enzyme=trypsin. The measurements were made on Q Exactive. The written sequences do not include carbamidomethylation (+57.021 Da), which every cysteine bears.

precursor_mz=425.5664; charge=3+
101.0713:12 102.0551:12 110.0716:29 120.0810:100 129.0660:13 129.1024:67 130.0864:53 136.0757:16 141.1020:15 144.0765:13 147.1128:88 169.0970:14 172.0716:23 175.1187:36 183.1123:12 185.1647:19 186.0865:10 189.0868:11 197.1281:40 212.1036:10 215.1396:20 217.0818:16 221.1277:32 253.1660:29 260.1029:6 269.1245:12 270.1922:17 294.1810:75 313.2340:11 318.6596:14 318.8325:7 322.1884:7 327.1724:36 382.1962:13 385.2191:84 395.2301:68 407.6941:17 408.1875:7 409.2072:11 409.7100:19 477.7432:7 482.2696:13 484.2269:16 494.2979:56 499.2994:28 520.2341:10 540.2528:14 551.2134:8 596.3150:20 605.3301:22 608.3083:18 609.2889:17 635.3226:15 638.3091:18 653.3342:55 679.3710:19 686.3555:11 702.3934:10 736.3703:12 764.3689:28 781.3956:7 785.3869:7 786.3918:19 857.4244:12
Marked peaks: y1 at 147.1128; y2 at 294.1810; y3 at 395.2301; y4 at 494.2979; y6 at 679.3710; b2 at 270.1922; b3 at 385.2191; b4 at 482.2696; b5 at 596.3150; b6 at 653.3342; b6^2+ at 327.1724; b7 at 781.3956; y1-18 at 129.1024; y1-17 at 130.0864; y5-17 at 605.3301; b2-17 at 253.1660; b6-18 at 635.3226; b6-17^2+ at 318.6596; b7-17 at 764.3689; b7-18^2+ at 382.1962; NG-28 internal at 144.0765; NG internal at 172.0716; GQ internal at 186.0865; PN internal at 212.1036; PNG internal at 269.1245; imm Q at 101.0713; imm F at 120.0810
Proposed peptide: LRDPNGQVTFK (firm, 99%)
Theoretical neutral mass: 1273.6779 Da
Cleavages seen: 9 of 10
Neutral mass: 1273.677 Da
Order not fixed by the main ion series: L1-R2